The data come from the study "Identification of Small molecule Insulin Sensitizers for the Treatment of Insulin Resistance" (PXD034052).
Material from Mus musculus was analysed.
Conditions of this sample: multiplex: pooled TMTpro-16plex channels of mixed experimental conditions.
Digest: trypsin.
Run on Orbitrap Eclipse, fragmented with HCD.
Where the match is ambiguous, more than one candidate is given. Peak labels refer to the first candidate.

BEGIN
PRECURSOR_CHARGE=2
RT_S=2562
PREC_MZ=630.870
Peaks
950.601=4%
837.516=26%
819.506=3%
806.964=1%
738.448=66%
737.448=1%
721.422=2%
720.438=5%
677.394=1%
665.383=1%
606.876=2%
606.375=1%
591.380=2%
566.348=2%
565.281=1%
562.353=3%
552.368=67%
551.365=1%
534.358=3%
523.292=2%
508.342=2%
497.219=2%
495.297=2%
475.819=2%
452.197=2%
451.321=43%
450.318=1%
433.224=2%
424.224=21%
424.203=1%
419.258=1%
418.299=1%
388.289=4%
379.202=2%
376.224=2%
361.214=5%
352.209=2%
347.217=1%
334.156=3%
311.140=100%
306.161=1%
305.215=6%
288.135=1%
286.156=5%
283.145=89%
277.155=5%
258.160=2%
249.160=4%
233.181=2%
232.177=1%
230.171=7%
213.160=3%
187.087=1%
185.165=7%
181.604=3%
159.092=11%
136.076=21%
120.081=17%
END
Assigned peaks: 451.321 [y1], 552.368 [y2], 738.448 [y3], 837.516 [y4], 419.258 [y4++], 950.601 [y5], 311.140 [b2], 424.224 [b3], 523.292 [b4], 534.358 [y2-H2O], 720.438 [y3-H2O], 721.422 [y3-NH3], 819.506 [y4-H2O], 283.145 [a2], 495.297 [a4], 185.165 [int. IV-CO], 213.160 [int. IV], 249.160 [int. YI-CO], 258.160 [int. VW-CO], 277.155 [int. YI], 286.156 [int. VW], 288.135 [int. WT], 376.224 [int. YIV], 120.081 [immonium F], 136.076 [immonium Y], 159.092 [immonium W], 305.215 [cleaved tag]
Candidates, best first:
1) FYIVWTK[TMTpro] - near certain
Mods: a TMTpro tag on K7; Theoretical neutral mass: 1259.7239 Da; Share of listed intensity explained: 89%; Cleavages seen: 5 of 6